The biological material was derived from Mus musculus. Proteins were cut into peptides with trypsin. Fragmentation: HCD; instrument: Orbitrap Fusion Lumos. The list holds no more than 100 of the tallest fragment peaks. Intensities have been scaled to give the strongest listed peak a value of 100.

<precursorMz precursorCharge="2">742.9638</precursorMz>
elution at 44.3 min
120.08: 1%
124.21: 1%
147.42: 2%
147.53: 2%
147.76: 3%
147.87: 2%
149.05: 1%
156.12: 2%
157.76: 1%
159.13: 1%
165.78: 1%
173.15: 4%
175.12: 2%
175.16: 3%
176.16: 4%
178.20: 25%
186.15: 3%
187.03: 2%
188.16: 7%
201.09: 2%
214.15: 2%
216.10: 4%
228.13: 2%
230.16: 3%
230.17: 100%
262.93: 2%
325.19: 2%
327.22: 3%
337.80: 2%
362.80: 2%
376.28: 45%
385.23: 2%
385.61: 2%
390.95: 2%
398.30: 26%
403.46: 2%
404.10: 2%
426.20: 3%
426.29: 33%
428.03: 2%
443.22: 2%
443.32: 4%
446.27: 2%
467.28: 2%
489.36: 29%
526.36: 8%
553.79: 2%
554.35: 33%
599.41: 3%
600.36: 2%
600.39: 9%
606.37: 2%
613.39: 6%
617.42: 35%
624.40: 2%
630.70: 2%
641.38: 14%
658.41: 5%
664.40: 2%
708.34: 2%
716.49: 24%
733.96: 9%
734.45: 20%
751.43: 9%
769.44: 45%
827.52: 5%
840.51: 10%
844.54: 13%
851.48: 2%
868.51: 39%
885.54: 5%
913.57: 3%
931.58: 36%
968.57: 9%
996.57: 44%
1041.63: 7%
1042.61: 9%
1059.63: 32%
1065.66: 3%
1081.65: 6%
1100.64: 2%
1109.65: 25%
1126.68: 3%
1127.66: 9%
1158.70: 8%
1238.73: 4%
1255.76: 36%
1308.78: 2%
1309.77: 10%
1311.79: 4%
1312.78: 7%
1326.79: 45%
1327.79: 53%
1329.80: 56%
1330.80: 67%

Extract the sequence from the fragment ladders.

Precursor: m/z 742.9638; charge: 2+; neutral mass: 1483.913 Da.

y series | from C-terminus | start H2O + H+ (19.018):
y1 376.28: +357.26 = K(+229.16)
y2 489.36: +113.08 = L/I
y3 617.42: +128.06 = Q
y4 716.49: +99.07 = V
y5 844.54: +128.05 = Q
y6 931.58: +87.04 = S
y7 1059.63: +128.05 = Q
y8 1158.70: +99.07 = V
Delta mass, final y ion to intact peptide (MH+): 326.22 = P with the terminal +229.16

The b ions, taken from the N-terminus, build up from a proton (1.007):
b1 327.22: +326.21 = P with the terminal +229.16
b2 426.29: +99.07 = V
b3 554.35: +128.06 = Q
b4 641.38: +87.03 = S
b5 769.44: +128.06 = Q
b6 868.51: +99.07 = V
b7 996.57: +128.06 = Q
b8 1109.65: +113.08 = L/I
From the end of the b ladder to the whole peptide (MH+, less water): 357.26 = K(+229.16)

Result: [+229.1629]-PVQSQVQLK[+229.1629], 1483.913 Da (calculated). These steps cannot tell L from I.

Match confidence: firm
Peak identities: internal QS = 216.10 | internal VQ = 228.13 | cleaved tag = 230.17 | b1 = 327.22 | y1 = 376.28 | a2 = 398.30 | b2 = 426.29 | internal VQSQ = 443.22 | y2 = 489.36 | a3 = 526.36 | b3 = 554.35 | y3-H2O = 599.41 | y3-NH3 = 600.39 | a4 = 613.39 | y3 = 617.42 | b4 = 641.38 | y4 = 716.49 | parent-H2O 2+ = 733.96 | parent-NH3 2+ = 734.45 | b5-H2O = 751.43 | b5 = 769.44 | y5-NH3 = 827.52 | a6 = 840.51 | y5 = 844.54 | b6-NH3 = 851.48 | b6 = 868.51 | y6-H2O = 913.57 | y6 = 931.58 | a7 = 968.57 | b7 = 996.57 | y7-H2O = 1041.63 | y7-NH3 = 1042.61 | y7 = 1059.63 | a8 = 1081.65 | b8 = 1109.65 | y8 = 1158.70